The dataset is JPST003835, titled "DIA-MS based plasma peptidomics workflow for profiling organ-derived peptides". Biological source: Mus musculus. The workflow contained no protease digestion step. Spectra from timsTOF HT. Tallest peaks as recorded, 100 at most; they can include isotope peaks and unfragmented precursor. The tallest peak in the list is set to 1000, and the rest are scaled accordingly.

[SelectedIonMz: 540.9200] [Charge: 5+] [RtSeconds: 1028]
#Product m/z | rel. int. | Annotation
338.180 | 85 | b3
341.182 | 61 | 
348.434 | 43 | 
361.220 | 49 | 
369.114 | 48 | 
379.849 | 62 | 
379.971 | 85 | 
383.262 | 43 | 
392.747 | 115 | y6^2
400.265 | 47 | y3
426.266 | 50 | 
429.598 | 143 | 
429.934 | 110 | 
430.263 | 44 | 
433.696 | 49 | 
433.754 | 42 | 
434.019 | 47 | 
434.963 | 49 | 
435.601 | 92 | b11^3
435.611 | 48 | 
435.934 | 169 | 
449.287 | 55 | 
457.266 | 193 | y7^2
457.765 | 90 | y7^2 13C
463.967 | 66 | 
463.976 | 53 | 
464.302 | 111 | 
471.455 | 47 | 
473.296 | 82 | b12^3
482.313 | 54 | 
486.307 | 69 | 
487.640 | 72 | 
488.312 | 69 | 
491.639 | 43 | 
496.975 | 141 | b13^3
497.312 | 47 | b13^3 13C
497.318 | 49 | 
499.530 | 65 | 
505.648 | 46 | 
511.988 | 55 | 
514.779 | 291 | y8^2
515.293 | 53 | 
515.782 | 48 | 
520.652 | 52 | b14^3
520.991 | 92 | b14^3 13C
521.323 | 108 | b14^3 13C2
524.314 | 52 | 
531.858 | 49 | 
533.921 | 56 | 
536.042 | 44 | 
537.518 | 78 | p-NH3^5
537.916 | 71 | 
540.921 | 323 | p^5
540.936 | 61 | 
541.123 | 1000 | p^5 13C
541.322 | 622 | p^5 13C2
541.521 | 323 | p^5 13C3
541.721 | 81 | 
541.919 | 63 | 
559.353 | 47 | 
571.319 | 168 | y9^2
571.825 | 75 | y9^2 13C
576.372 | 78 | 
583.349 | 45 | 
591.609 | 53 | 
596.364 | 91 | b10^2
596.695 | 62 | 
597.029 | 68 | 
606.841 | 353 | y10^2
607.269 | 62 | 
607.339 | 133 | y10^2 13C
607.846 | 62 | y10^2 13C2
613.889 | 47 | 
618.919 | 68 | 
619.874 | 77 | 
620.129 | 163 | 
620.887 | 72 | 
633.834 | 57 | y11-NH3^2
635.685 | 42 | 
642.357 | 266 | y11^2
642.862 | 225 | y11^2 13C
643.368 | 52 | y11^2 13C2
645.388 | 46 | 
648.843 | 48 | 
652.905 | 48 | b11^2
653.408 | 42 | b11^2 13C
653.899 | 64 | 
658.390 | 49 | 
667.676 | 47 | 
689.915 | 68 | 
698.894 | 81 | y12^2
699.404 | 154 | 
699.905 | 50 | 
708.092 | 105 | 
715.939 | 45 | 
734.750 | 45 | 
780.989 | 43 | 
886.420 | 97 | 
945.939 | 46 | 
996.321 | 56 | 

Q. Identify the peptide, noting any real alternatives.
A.
1. SHINKKARQKLLAAIDEIDRPKR: near certain

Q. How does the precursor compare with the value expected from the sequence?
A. -1.3 ppm, based on a calculated m/z of 540.9207.